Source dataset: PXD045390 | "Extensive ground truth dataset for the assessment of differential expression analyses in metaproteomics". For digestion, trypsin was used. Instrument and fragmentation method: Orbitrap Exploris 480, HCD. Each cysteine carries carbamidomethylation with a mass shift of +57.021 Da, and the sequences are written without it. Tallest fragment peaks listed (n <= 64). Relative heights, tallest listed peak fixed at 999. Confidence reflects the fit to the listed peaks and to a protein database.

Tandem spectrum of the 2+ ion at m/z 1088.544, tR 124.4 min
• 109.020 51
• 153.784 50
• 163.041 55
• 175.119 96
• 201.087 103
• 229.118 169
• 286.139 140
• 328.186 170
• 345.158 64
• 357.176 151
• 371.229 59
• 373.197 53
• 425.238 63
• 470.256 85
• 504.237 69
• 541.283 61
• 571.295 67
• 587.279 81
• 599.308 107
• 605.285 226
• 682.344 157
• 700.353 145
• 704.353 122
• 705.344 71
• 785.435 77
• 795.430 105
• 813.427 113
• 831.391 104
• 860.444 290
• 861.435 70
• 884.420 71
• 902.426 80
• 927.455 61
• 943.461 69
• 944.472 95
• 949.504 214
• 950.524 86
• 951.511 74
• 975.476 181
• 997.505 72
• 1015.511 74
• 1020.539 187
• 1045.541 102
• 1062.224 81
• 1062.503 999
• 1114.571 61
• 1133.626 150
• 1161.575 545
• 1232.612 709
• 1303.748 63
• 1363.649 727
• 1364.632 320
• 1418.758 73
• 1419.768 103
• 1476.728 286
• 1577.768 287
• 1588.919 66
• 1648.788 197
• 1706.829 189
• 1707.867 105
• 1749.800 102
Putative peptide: LDGLAETLMAVSDGVVTEEAR
Reliability: 98%
Mods: none; Formula: C91H154N24O35S; Cleavages seen: 15 of 20; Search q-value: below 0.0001; Neutral mass: 2175.073 Da
Assigned peaks: 1062.503 [y10], 1363.649 [y13], 1232.612 [y12], 1161.575 [y11], 860.444 [y8], 1577.768 [y15], 1476.728 [y14], 605.285 [y5], 1706.829 [y16], 975.476 [y9], 229.118 [b2], 682.344 [b7-H2O], 357.176 [DGLA internal], 700.353 [b7], 286.139 [b3], 704.353 [y6], 813.427 [b8], 599.308 [b6], 795.430 [b8-H2O], 201.087 [AE internal], 175.119 [y1], 944.472 [b9], 470.256 [b5], 587.279 [y5-H2O], 785.435 [a8], 1015.511 [b10], 997.505 [b10-H2O], 504.237 [y4], 1114.571 [b11]